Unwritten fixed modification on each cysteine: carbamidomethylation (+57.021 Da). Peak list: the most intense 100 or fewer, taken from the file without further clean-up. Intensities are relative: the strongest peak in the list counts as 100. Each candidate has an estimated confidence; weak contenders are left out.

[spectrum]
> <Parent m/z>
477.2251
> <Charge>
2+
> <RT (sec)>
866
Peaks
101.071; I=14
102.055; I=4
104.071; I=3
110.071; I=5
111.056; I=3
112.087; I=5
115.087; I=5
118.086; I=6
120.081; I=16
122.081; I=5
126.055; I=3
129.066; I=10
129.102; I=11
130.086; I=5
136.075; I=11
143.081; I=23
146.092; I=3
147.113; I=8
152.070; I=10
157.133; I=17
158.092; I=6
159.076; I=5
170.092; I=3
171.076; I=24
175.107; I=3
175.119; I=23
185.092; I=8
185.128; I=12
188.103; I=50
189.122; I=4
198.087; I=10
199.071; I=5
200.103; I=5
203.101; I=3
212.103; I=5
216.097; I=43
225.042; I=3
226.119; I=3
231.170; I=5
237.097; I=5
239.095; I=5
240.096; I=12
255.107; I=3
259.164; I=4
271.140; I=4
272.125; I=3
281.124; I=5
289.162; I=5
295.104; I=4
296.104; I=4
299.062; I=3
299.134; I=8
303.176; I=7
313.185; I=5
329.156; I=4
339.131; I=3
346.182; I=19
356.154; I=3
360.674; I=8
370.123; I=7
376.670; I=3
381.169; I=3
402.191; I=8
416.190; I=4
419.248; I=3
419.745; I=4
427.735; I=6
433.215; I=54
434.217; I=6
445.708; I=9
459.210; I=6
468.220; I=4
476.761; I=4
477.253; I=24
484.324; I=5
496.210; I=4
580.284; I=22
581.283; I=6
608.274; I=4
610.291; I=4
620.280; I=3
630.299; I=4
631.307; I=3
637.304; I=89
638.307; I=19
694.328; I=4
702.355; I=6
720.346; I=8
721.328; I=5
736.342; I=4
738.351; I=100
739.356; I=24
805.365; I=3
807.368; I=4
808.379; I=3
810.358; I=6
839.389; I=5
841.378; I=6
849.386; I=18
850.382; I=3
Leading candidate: NTTGFSGGGR (almost certain, 99%)
PTMs: none; Error: -0.6 ppm; Matched intensity: 56%; Cleavages seen: 7 of 9; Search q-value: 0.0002; Observed mass: 952.436 Da
Interpreted peaks: 112.087: R-NH3 immonium, 120.081: F immonium, 158.092: y1-NH3, 159.076: internal TG, 175.107: internal TT-CO, 175.119: y1, 185.092: internal TT-H2O, 188.103: a2, 198.087: b2-H2O, 199.071: b2-NH3, 203.101: internal TT, 216.097: b2, 289.162: y3, 299.134: b3-H2O, 329.156: y4-NH3, 346.182: y4, 356.154: b4-H2O, 360.674: y8-H2O^2, 416.190: y5-NH3, 433.215: y5, 434.217: y5+i, 468.220: precursor-H2O^2, 580.284: y6, 581.283: y6+i, 620.280: y7-NH3, 637.304: y7, 638.307: y7+i, 720.346: y8-H2O, 721.328: y8-NH3, 738.351: y8, 739.356: y8+i

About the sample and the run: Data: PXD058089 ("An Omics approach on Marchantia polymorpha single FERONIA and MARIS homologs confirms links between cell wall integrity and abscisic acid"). Sample origin: Marchantia polymorpha. Recorded for this sample: run type: fraction series; material: thallus with rhizoids; pooled conditions: Tak-1, Tak-2, Mpfer-1, Mpmri-1; extract: strong cation exchange fractionation; fraction: SCX fraction 6. Digestion enzyme: trypsin. Instrument used: Q Exactive Plus. Fragmentation used: HCD.